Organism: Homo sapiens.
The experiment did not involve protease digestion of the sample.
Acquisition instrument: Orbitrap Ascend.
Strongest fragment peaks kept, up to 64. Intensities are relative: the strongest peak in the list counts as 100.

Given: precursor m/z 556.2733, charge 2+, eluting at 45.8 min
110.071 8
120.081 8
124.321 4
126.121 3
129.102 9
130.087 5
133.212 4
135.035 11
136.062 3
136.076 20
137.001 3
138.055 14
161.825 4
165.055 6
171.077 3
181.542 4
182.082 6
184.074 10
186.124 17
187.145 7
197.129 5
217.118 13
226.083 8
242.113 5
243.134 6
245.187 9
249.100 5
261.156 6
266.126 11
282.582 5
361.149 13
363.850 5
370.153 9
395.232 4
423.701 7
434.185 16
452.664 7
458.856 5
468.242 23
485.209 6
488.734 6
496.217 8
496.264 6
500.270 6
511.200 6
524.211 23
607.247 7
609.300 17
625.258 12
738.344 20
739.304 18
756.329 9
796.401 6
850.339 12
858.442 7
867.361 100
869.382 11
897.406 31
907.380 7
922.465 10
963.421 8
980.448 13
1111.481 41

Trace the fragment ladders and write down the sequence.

The 2+ precursor ion, m/z 556.2733, has neutral mass 1110.532 Da.

b ladder from the N-terminus, baseline proton = 1.007:
b2 266.126: +265.119 = a gap that could be H + Q
b4 524.211: +258.085 = tentatively E + E
b5 625.258: +101.047 = T
b6 739.304: +114.046 = N
b7 867.361: +128.057 = Q
b8 980.448: +113.087 = L/I
From the last b ion to the whole peptide (MH+ - H2O): 113.08 = L/I

From these steps alone: [265.119][258.085]TNQLL. L stands for leucine or isoleucine, which have the same mass.

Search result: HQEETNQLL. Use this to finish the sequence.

- HQ: calculated 265.117, observed 265.119
- EE: calculated 258.085, observed 258.085
Its calculated mass is 1110.531 Da, and the precursor gives 1110.532.

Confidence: confident
Matched peaks: 867.36 b7 | 524.21 b4 | 739.30 b6 | 434.19 b7^2 | 980.45 b8 | 361.15 b6-H2O^2 | 625.26 b5 | 850.34 b7-NH3 | 266.13 b2 | 245.19 y2 | 370.15 b6^2 | 110.07 imm(H) | 496.22 a4 | 963.42 b8-NH3 | 607.25 b5-H2O | 249.10 b2-NH3